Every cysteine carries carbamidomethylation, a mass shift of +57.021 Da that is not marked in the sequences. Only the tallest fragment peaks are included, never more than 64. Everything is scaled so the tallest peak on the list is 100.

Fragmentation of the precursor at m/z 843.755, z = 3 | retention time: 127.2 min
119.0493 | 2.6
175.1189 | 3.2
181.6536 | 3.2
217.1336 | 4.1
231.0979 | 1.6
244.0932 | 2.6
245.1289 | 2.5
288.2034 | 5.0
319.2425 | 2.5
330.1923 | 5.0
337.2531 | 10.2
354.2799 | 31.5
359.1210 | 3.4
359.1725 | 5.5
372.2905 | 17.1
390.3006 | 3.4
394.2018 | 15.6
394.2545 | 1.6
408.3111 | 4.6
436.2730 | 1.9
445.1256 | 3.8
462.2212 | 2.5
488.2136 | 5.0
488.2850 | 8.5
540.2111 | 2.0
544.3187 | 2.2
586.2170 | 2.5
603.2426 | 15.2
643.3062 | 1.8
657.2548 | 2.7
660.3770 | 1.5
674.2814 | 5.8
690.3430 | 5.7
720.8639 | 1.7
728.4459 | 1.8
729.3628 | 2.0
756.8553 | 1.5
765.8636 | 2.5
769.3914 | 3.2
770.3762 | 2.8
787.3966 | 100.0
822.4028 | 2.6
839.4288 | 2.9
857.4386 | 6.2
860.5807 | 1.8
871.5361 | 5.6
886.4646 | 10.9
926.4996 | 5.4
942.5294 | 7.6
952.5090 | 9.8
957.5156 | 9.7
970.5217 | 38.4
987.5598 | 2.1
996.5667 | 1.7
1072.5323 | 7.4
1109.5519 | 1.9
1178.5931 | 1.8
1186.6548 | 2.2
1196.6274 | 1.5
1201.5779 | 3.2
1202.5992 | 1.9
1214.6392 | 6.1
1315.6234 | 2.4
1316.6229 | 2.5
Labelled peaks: y1 175.1189, int. PF-28 217.1336, a2 231.0979, int. NE 244.0932, int. PF 245.1289, y2 288.2034, int. NED 359.1210, int. PFN 359.1725, y7^2 394.2018, int. PFNE 488.2136, y4 488.2850, int. PFNED 603.2426, b5 643.3062, int. PFNEDA 674.2814, y6 690.3430, b12-17^2 720.8639, b12^2 729.3628, y7-18 769.3914, y7-17 770.3762, y7 787.3966, b14^2 822.4028, b7-18 839.4288, b7 857.4386, y8 886.4646, a8 942.5294, b8-18 952.5090, b8 970.5217, y10 1072.5323, a10 1186.6548, b10-18 1196.6274, y11 1201.5779, b10 1214.6392, y12 1315.6234, y12 iso1 1316.6229
Suggested sequence: EELDRLTLPFNEDAVPSDAELR 0.99
Modified residues: none
Bond coverage: 12 of 21
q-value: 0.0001
Protein's organism: Mycobacterium tuberculosis
Residues the ladder does not order: E1-R5, L6-T7, P9-F10, D13-A14, S17-D18, A19-E20

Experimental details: The sample was sourced from Mycobacterium tuberculosis H37Rv. The study uses induction of the ribosome-stalling toxin VapC4 in Mycobacterium tuberculosis to find newly synthesized proteins and help annotate open reading frames. A vapC4 expression plasmid was induced (or not) with anhydrotetracycline in a parental strain and a vapBC4 deletion strain, and nascent proteins were labelled and enriched. The enzyme used for digestion was trypsin. Instrument of acquisition: Orbitrap Eclipse.